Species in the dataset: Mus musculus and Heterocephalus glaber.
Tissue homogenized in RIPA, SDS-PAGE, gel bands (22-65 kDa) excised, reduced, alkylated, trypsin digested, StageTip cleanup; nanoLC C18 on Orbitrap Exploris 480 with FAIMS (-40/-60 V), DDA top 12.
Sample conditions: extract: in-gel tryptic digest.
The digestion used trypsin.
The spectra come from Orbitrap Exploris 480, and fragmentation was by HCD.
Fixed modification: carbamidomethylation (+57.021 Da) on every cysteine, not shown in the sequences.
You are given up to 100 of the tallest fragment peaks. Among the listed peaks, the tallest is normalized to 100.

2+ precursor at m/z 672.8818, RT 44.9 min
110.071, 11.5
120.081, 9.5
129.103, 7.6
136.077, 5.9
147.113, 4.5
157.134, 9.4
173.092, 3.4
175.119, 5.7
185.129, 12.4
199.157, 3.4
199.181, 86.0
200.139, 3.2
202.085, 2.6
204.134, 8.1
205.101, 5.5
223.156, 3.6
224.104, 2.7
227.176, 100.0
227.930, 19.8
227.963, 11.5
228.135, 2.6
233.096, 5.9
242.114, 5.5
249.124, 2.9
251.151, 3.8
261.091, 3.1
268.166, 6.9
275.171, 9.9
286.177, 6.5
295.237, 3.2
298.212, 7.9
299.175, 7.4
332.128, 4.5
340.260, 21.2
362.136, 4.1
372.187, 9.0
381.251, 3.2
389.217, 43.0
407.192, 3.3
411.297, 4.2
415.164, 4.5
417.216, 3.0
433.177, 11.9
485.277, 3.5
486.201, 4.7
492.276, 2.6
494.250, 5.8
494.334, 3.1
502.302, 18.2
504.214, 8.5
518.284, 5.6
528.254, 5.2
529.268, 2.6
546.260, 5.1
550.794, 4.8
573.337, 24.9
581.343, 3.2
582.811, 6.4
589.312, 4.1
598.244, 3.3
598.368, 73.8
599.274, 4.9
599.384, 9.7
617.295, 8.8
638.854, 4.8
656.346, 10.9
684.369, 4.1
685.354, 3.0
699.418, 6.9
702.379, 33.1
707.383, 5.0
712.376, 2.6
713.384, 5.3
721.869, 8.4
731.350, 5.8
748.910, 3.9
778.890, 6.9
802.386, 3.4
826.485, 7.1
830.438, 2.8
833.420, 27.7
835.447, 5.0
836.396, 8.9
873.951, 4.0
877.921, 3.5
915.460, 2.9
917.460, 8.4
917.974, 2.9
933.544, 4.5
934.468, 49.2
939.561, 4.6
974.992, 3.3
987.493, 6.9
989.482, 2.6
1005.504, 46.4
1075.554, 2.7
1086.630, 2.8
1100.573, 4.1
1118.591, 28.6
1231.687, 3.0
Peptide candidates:
- LLLATMEAINAGK: very high
PTMs: none | Chemical formula: C59H105N15O18S | Calculated monoisotopic mass: 1343.7483 Da | Matched intensity: 62% | Bonds covered: 11 of 12 | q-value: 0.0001 | Observed mass: 1343.749 Da
Labelled peaks:
- 227.176: b2
- 199.181: a2
- 934.468: y9
- 1005.504: y10
- 389.217: y4
- 702.379: y7
- 1118.591: y11
- 833.420: y8
- 573.337: y6
- 340.260: b3
- 502.302: y5
- 185.129: LA internal
- 433.177: ATME internal
- 275.171: y3
- 157.134: LA-CO internal
- 372.187: y4-NH3
- 204.134: y2
- 298.212: LLA internal
- 129.103: y1-H2O
- 268.166: LAT-H2O internal
- 987.493: y10-H2O
- 286.177: LAT internal
- 233.096: TM internal
- 494.250: y10-H2O^2
- 205.101: TM-CO internal
- 550.794: y11-H2O^2
- 332.128: MEA internal
- 147.113: y1
- 411.297: b4
- 362.136: TME internal
- 1100.573: y11-H2O
- 684.369: y7-H2O
- 485.277: y5-NH3
- 173.092: AT internal
- 200.139: IN-CO internal
- 494.334: b5-H2O
- 261.091: ME internal
- 417.216: y8^2
- 685.354: y7-NH3
- 228.135: IN internal